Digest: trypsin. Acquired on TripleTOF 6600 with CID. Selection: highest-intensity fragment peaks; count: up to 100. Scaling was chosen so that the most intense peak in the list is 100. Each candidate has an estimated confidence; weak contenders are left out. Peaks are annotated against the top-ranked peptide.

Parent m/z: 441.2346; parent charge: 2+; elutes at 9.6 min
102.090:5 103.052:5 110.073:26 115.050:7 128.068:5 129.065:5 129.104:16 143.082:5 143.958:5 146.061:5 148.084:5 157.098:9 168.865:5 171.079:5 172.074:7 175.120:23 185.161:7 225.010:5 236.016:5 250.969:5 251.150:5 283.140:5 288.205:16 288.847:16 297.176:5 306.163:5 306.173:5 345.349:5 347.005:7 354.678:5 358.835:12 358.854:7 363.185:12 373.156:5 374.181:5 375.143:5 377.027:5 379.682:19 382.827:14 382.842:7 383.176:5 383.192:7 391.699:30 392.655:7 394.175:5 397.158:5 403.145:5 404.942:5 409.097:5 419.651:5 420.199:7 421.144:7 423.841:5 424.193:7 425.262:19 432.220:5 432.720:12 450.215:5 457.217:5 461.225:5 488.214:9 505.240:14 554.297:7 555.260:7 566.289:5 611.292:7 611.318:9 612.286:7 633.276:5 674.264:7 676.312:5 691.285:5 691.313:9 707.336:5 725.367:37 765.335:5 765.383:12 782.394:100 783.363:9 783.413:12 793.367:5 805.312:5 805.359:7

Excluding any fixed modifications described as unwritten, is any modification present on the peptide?
No modification to report.

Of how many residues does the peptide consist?
The peptide has 8 residues.

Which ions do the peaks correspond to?
immonium H (110.073), a2+ (129.104), b2+ (157.098), y1+ (175.120), internal-HL (251.150), y2+ (288.205), y5++ (306.163), y6-NH3++ (354.678), y6++ (363.185), y7-NH3++ (383.192), y7++ (391.699), y3+ (425.262), parent-H2O++ (432.220), parent-NH3++ (432.720), y4+ (554.297), y5+ (611.318), b7+ (707.336), y6+ (725.367), y7+ (782.394)

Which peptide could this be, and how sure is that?
VGNGEHLR
Confidence in the match: 99%